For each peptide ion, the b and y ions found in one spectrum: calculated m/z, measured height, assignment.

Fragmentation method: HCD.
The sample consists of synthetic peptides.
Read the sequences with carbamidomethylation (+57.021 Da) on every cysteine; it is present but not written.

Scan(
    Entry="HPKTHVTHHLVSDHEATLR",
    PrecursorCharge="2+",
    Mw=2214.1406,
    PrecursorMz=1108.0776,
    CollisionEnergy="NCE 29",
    mz=[175.119,235.119,460.288,700.389,726.389,876.450,926.974,928.448,938.495,991.022,1027.517,1039.548,1075.554,1140.601,1277.660,1414.719,1489.766,1515.766],
    intensity=[0.05,0.15,0.10,0.10,0.55,0.05,0.25,0.10,0.05,1.00,0.05,0.90,0.05,0.10,0.15,0.10,0.15,0.15],
    label=["y1","b2","y4","b6","y6","y15++","y16++","y8","b8","y17++","y9","y18++","b9","y10","y11","y12","b13","y13"]
)

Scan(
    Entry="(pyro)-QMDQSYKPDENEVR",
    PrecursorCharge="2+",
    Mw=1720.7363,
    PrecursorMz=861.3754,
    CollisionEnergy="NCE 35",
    mz=[175.119,243.080,274.187,358.107,403.230,429.701,486.165,493.749,517.273,573.197,618.796,646.315,682.826,740.339,761.342,858.395,986.490,1149.553,1236.585,1479.671],
    intensity=[0.11,0.06,0.16,0.14,0.04,0.01,0.10,0.04,0.06,0.13,0.02,0.24,0.03,0.02,0.05,1.00,0.20,0.11,0.10,0.01],
    label=["y1","b2","y2","b3","y3","y7++","b4","y8++","y4","b5","y10++","y5","y11++","y12++","y6","y7","y8","y9","y10","y12"]
)

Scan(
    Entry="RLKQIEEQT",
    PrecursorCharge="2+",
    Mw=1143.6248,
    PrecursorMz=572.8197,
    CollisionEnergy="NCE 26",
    mz=[120.066,248.124,270.192,377.167,398.287,449.261,506.209,513.291,526.346,639.430,768.473,897.515,1025.574],
    intensity=[0.07,0.27,0.12,0.07,0.11,0.11,0.04,1.00,0.08,0.26,0.45,0.62,0.07],
    label=["y1","y2","b2","y3","b3","b7++","y4","b8++","b4","b5","b6","b7","b8"]
)

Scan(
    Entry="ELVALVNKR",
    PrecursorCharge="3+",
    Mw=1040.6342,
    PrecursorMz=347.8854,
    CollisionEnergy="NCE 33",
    mz=[175.119,209.132,258.666,303.214,315.208,350.727,417.257,516.325,629.409,700.446],
    intensity=[0.27,0.01,0.11,0.08,0.25,0.29,0.54,1.00,0.47,0.37],
    label=["y1","y3++","y4++","y2","y5++","y6++","y3","y4","y5","y6"]
)

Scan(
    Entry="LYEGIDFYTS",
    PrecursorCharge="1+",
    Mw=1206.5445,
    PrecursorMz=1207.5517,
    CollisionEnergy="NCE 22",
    mz=[277.155,370.161,406.197,463.219,517.229,576.303,632.256,691.330,745.340,802.362,838.398,931.404,1001.461,1094.468,1102.509],
    intensity=[0.05,0.03,0.06,0.16,0.03,0.24,0.09,0.43,0.03,0.15,0.85,0.31,1.00,0.04,0.57],
    label=["b2","y3","b3","b4","y4","b5","y5","b6","y6","y7","b7","y8","b8","y9","b9"]
)

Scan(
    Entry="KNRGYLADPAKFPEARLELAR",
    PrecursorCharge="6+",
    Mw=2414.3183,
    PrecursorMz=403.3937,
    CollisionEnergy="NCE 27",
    mz=[175.119,246.156,310.169,352.205,359.240,366.711,379.238,399.246,401.228,402.230,414.756,443.926,454.582,456.268,459.743,467.605,479.277,486.933,488.283,499.956,508.270,527.804,538.298,543.788,601.338,607.836,619.331,665.385,700.904,732.415,749.430,803.452,918.479],
    intensity=[0.15,0.08,0.17,0.11,0.05,0.66,0.03,0.04,0.01,0.86,0.56,0.11,0.05,0.03,0.44,0.14,0.15,0.02,0.02,1.00,0.03,0.75,0.05,0.03,0.69,0.03,0.07,0.34,0.29,0.03,0.01,0.02,0.02],
    label=["y1","y2","b5++","y9+++","y3","b6++","y6++","b3","y10+++","b7++","y7++","y11+++","b12+++","b4","b8++","y12+++","y8++","b13+++","y4","y13+++","b9++","y9++","y14+++","b10++","y10++","b11++","b5","y11++","y12++","b6","y13++","b7","b8"]
)

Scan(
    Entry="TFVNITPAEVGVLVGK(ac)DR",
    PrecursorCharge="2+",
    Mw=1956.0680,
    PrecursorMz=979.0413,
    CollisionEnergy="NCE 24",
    mz=[249.123,348.192,462.235,517.273,575.319,616.341,641.362,676.366,691.886,729.425,844.456,885.515,984.584,1072.567,1281.716,1382.764],
    intensity=[0.08,0.03,0.10,0.11,0.17,0.05,0.12,0.20,0.05,0.05,0.04,0.13,0.10,0.05,1.00,0.57],
    label=["b2","b3","b4","y4","b5","y5","y12++","b6","y13++","y6","b8","y8","y9","b10","y12","y13"]
)

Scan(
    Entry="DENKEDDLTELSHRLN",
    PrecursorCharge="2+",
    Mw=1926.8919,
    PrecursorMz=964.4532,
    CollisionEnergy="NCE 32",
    mz=[133.061,245.077,359.120,402.246,487.215,539.305,616.257,626.337,731.284,739.421,785.397,841.884,842.418,846.311,868.464,898.427,906.940,959.395,969.511,1060.443,1082.595,1197.622,1312.649,1441.692],
    intensity=[0.09,0.60,0.27,0.42,0.12,0.41,0.51,1.00,0.45,0.58,0.36,0.25,0.45,0.32,0.45,0.32,0.24,0.09,0.72,0.07,0.51,0.35,0.47,0.26],
    label=["y1","b2","b3","y3","b4","y4","b5","y5","b6","y6","y13++","b14++","y14++","b7","y7","b15++","y15++","b8","y8","b9","y9","y10","y11","y12"]
)